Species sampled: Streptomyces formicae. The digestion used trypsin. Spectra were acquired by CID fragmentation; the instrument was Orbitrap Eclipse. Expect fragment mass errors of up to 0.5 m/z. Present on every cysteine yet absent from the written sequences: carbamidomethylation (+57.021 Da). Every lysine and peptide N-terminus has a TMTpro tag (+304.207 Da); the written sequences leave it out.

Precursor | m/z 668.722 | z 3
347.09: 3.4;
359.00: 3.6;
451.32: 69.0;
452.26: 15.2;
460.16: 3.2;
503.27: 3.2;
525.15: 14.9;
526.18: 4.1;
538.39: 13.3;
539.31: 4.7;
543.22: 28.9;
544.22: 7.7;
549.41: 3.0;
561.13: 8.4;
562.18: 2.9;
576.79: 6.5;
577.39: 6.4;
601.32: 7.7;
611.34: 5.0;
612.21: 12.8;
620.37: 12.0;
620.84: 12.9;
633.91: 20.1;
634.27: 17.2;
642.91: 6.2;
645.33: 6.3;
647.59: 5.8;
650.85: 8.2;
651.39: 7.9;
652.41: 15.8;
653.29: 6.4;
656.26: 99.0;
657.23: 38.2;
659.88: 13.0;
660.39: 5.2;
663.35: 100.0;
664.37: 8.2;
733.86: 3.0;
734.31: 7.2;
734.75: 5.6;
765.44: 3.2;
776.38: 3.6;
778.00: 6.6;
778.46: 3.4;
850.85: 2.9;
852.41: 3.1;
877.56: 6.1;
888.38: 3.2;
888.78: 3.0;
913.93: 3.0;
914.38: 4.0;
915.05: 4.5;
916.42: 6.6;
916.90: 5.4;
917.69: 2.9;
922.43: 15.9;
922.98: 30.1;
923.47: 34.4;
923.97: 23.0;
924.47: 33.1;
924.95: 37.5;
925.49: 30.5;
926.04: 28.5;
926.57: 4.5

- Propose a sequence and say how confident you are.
  NRPVYAFSLNSK (confident)

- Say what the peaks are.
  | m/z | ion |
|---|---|
| 451.32 | y1 |
| 452.26 | y1 iso1 |
| 538.39 | y2 |
| 539.31 | y2 iso1 |
| 620.84 | b8++ |
| 652.41 | y3 |
| 653.29 | y3 iso1 |
| 765.44 | y4 |
| 852.41 | y5 |

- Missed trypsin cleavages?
  There are none.

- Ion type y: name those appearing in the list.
  y1, y2, y3, y4 and y5.